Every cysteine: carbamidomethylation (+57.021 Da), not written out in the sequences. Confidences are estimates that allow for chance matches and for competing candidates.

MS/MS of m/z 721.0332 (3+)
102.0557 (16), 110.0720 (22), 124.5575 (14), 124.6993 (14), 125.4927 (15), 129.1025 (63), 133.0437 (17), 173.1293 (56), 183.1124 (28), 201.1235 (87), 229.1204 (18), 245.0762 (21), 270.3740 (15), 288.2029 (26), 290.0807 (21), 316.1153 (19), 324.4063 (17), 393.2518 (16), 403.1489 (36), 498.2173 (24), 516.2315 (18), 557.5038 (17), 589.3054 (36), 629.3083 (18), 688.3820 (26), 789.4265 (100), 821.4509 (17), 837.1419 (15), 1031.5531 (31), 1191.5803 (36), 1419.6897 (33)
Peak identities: y5 = 589.31 | y6 = 688.38 | y7 = 789.43 | y9 = 1031.55 | y10 = 1191.58 | y12 = 1419.69 | b2 = 201.12 | b5 = 516.23 | b6 = 629.31 | y1-H2O = 129.10 | b2-H2O = 183.11 | b5-H2O = 498.22 | a2 = 173.13 | DL internal = 229.12 | ED internal = 245.08 | CE internal = 290.08 | AED internal = 316.12 | SAED internal = 403.15 | E immonium = 102.06 | H immonium = 110.07 | C(cam) immonium = 133.04
Call: ISAEDLIDLCELTVTGHFK - 0.99
Mods: only the fixed ones; Elemental formula: C95H153N23O32S; Error: +0.2 ppm; Matched intensity: 81%; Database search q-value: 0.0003; From protein: TBC domain-containing protein kinase-like protein (TBCK, Q8TEA7); Protein positions: 763-781; Organism: Homo sapiens; Precursor neutral mass: 2160.078 Da; Residues the ladder does not order: I1-S2, A3-D5, D8-L9, E11-L12, T15-K19

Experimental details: Species: Homo sapiens. Recorded for this sample: run type: fraction series; material: kidney cortex biopsy, pooled; fraction: gel slice 08. The digest was prepared with trypsin. Instrument for these spectra: Q Exactive HF.